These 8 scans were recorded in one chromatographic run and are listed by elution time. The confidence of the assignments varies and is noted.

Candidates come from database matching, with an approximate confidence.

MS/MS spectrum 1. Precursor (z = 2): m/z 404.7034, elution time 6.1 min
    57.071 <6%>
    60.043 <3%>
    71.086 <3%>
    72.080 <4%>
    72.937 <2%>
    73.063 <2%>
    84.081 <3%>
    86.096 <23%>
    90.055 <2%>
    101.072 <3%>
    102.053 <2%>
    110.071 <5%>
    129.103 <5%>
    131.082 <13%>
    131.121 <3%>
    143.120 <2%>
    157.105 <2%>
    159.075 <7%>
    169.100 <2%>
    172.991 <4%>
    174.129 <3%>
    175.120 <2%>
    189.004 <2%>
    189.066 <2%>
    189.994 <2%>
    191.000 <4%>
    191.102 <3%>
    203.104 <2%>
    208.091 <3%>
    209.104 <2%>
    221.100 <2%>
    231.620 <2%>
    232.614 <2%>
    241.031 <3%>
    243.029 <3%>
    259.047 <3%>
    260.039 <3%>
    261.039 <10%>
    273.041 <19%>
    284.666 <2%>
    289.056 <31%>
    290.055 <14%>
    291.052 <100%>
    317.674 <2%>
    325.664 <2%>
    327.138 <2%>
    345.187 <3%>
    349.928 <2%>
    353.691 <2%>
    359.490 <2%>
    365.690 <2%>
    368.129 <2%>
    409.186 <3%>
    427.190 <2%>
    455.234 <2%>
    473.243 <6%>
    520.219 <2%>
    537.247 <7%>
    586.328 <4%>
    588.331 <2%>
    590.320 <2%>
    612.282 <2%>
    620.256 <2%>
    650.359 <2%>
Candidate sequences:
#1 SAIQSM[+15.9949]R [uncertain]
Matched peaks:
60.043 a1
86.096 imm. L/I
101.072 imm. Q
131.082 a2
159.075 b2
175.120 y1
325.664 y5^2
345.187 y3-CH4SO
409.186 y3
473.243 y4-CH4SO
520.219 y4-NH3
537.247 y4
586.328 y5-CH4SO

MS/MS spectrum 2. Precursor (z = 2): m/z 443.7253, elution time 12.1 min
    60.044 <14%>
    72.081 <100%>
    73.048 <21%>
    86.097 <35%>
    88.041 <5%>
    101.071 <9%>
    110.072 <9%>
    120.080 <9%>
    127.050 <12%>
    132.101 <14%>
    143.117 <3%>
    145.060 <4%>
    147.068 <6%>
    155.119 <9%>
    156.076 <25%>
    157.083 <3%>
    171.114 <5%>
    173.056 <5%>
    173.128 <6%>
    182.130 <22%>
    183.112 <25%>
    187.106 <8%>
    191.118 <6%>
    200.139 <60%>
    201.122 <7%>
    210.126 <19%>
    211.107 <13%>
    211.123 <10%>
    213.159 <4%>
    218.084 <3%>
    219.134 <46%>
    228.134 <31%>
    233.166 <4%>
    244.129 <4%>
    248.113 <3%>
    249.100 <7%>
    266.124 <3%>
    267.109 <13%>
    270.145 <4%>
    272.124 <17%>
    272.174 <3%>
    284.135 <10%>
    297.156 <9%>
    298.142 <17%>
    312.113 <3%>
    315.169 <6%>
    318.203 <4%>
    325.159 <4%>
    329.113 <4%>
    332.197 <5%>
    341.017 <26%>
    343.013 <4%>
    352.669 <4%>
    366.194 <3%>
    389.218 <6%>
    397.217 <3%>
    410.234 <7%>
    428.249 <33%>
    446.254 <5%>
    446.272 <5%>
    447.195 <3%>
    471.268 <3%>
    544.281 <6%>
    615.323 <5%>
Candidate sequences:
#1 GDVAFIQH [probable]
Error: +1.8 ppm
Intensity explained: 34%
Backbone bonds with an ion: 6 of 7
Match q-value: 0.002
Specificity: one end was not made by the enzyme
Matched peaks:
72.081 imm. V
86.097 imm. L/I
101.071 imm. Q
110.072 imm. H
120.080 imm. F
145.060 a2
156.076 y1
173.056 b2
244.129 a3
266.124 y2-H2O
267.109 y2-NH3
272.124 b3
284.135 y2
332.197 int. AFI
389.218 int. FIQ
397.217 y3
544.281 y4
615.323 y5

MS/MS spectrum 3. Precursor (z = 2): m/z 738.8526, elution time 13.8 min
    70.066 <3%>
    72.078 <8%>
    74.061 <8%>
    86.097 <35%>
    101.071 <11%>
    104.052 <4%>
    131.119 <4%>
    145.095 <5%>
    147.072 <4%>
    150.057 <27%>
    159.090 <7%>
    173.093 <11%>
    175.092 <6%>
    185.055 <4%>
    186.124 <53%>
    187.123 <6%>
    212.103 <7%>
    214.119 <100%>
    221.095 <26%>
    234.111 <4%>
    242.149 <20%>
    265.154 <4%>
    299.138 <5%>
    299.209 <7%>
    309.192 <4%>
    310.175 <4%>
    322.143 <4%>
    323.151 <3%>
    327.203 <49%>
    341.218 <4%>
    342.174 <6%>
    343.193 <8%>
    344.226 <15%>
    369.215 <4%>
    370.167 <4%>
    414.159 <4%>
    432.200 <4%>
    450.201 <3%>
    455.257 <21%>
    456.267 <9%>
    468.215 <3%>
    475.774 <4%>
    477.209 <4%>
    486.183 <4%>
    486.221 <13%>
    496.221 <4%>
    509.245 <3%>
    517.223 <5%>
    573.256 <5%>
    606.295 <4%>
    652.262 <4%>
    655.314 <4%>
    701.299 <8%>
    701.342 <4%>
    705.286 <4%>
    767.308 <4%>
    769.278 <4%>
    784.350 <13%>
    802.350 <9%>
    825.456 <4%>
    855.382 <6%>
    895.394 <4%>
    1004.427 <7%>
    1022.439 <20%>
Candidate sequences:
#1 NVLQPSSVDSQTAM [secure]
Error: -1.3 ppm
Intensity explained: 69%
Backbone bonds with an ion: 8 of 13
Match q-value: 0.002
Specificity: one end was not made by the enzyme
Matched peaks:
70.066 imm. P
72.078 imm. V
74.061 imm. T
86.097 imm. L/I
101.071 imm. Q
104.052 imm. M
150.057 y1
173.093 int. TA
186.124 a2
214.119 b2
221.095 y2
242.149 int. LQ
299.209 a3
309.192 b3-H2O
310.175 b3-NH3
322.143 y3
327.203 b3
341.218 int. VLQ
450.201 y4
455.257 b4
486.221 int. PSSVD
652.262 y6
825.456 b8
1004.427 y10-H2O
1022.439 y10

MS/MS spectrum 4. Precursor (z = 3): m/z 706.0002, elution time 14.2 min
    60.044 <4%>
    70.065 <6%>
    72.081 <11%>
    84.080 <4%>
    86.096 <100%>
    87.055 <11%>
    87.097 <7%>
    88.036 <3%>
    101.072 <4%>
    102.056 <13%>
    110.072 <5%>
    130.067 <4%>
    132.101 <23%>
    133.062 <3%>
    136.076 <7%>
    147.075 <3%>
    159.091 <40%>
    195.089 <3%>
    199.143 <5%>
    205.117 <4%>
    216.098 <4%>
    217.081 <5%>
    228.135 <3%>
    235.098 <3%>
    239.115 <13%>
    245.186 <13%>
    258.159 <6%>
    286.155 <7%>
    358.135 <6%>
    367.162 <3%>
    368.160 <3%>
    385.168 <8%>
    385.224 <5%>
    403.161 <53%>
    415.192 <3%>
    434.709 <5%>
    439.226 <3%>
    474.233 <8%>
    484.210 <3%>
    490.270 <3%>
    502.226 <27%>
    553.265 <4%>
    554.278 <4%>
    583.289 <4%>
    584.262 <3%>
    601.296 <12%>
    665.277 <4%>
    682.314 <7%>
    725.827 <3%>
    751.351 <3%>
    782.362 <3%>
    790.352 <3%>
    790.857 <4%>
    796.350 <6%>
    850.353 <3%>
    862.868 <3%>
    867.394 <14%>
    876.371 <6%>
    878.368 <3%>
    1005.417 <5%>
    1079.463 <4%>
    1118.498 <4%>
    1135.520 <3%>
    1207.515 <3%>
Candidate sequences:
#1 HTTVNENAPDQKDEYELL [secure]
Error: +1.5 ppm
Intensity explained: 52%
Backbone bonds with an ion: 12 of 17
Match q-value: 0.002
Specificity: one end was not made by the enzyme
Matched peaks:
70.065 imm. P
72.081 imm. V
84.080 imm. K-NH3
86.096 imm. L/I
87.055 imm. N
101.072 imm. Q
102.056 imm. E
110.072 imm. H
132.101 y1
136.076 imm. Y
239.115 b2
245.186 y2
358.135 int. NEN
439.226 b4
553.265 b5
584.262 int. PDQKD
665.277 b6-NH3
682.314 b6
725.827 b13^2
782.362 y13^2
790.352 b14^2
790.857 b14^2 13C
796.350 b7
850.353 b8-NH3
862.868 b15-H2O^2
867.394 b8
1079.463 b10
1135.520 y9-NH3
1207.515 b11

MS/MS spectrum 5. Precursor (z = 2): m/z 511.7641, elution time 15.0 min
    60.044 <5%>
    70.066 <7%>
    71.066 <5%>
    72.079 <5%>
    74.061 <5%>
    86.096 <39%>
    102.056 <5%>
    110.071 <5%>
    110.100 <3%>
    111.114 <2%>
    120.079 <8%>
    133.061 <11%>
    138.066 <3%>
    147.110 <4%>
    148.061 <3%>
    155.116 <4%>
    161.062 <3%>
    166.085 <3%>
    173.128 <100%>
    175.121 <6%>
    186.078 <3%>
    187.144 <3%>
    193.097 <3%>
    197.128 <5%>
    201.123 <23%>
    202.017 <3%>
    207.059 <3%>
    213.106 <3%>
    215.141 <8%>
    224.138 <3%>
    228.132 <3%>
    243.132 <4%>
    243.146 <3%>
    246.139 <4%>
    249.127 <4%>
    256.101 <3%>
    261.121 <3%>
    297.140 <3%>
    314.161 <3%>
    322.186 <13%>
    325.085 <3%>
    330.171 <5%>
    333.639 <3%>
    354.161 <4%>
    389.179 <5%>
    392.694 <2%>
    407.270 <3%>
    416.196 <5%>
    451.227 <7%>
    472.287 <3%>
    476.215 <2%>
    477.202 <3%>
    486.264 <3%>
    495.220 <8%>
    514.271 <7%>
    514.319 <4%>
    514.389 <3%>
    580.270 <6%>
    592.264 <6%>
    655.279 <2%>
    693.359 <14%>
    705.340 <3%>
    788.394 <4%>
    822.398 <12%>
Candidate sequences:
#1 SLELEEFR [probable]
Error: +5.5 ppm
Intensity explained: 58%
Backbone bonds with an ion: 6 of 7
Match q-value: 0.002
Specificity: one end was not made by the enzyme
Matched peaks:
60.044 a1
86.096 imm. L/I
102.056 imm. E
120.079 imm. F
173.128 a2
175.121 y1
201.123 b2
215.141 int. LE-CO
243.132 int. LE
322.186 y2
330.171 b3
451.227 y3
580.270 y4
693.359 y5
822.398 y6

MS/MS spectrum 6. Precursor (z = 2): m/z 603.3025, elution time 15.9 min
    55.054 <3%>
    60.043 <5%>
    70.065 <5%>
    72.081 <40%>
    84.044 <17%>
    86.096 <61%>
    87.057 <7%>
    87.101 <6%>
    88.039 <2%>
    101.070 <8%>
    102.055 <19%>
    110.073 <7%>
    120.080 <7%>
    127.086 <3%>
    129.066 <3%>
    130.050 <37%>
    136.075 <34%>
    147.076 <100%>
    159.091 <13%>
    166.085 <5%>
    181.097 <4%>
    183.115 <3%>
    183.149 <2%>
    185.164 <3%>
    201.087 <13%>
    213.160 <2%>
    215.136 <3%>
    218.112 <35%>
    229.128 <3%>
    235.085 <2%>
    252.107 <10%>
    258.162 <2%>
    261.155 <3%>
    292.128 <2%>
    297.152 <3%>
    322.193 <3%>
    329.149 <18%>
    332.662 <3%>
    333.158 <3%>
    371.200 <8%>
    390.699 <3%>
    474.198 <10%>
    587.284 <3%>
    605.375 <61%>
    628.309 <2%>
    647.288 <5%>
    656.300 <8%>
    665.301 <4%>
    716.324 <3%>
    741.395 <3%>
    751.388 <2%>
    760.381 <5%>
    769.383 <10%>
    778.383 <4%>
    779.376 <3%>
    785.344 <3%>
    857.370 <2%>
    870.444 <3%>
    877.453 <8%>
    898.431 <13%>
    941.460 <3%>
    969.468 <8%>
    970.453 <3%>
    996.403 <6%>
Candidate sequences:
#1 HNPTNTIVYF [favoured]
Matched peaks:
70.065 imm. P
72.081 imm. V
86.096 imm. L/I
87.101 imm. L/I 13C
110.073 imm. H
120.080 imm. F
136.075 imm. Y
166.085 y1
235.085 b2-NH3
252.107 b2
329.149 y2
333.158 b6^2
647.288 b6-H2O
665.301 b6
760.381 b7-H2O
778.383 b7
877.453 b8

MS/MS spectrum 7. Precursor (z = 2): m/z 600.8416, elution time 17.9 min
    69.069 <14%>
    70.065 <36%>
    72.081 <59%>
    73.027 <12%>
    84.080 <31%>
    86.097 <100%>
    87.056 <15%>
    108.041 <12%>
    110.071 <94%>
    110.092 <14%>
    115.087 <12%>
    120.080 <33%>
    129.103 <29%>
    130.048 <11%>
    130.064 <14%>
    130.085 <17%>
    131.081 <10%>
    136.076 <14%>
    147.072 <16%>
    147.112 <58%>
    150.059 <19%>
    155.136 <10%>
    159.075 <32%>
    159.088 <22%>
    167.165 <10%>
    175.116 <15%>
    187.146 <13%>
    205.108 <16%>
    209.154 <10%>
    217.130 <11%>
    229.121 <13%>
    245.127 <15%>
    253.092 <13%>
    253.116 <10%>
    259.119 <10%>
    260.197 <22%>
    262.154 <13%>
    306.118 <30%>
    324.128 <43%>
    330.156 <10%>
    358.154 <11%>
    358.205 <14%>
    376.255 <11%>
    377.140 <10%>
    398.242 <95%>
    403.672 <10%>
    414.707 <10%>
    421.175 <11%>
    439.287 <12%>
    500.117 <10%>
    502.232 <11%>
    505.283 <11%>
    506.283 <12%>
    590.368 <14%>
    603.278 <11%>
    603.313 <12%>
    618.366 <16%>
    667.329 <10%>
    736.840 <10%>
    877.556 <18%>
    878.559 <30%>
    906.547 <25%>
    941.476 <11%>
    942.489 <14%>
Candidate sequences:
#1 ADHPFLFLIK [probable]
Error: -1.4 ppm
Intensity explained: 46%
Backbone bonds with an ion: 5 of 9
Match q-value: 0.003
Matched peaks:
70.065 imm. P
84.080 imm. K-NH3
86.097 imm. L/I
110.071 imm. H
120.080 imm. F
129.103 y1-H2O
130.085 y1-NH3
147.112 y1
159.075 a2
260.197 y2
306.118 b3-H2O
324.128 b3
414.707 b7^2
421.175 b4
439.287 y7^2
505.283 int. PFLF
618.366 int. PFLFL
877.556 y7
941.476 b8

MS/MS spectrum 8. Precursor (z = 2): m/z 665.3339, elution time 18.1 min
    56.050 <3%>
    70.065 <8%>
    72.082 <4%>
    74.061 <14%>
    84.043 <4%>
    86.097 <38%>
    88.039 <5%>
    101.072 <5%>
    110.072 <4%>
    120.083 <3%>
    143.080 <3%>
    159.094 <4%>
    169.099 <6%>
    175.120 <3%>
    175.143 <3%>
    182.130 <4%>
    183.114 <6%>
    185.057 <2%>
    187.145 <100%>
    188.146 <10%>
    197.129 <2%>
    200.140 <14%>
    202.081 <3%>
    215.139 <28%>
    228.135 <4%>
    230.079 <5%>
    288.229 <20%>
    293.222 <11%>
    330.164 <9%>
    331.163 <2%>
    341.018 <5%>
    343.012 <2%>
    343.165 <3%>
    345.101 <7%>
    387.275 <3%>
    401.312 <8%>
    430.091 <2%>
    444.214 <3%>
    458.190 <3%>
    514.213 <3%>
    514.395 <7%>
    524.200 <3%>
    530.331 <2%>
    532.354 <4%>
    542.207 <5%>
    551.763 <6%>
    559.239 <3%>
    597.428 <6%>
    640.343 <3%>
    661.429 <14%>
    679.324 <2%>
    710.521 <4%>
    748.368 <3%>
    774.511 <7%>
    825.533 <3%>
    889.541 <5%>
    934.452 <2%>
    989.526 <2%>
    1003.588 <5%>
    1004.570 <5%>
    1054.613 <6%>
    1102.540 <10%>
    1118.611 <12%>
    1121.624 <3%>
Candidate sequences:
#1 QVPAWMDDVLR [uncertain]
Matched peaks:
70.065 imm. P
72.082 imm. V
84.043 imm. Q-NH3
86.097 imm. L/I
88.039 imm. D
101.072 a1
159.094 imm. W
175.120 y1
200.140 a2
228.135 b2
387.275 y3
748.368 y6
934.452 y7
1102.540 y9

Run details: Protein cleavage by trypsin. Data were collected on 6550 iFunnel Q-TOF LC/MS.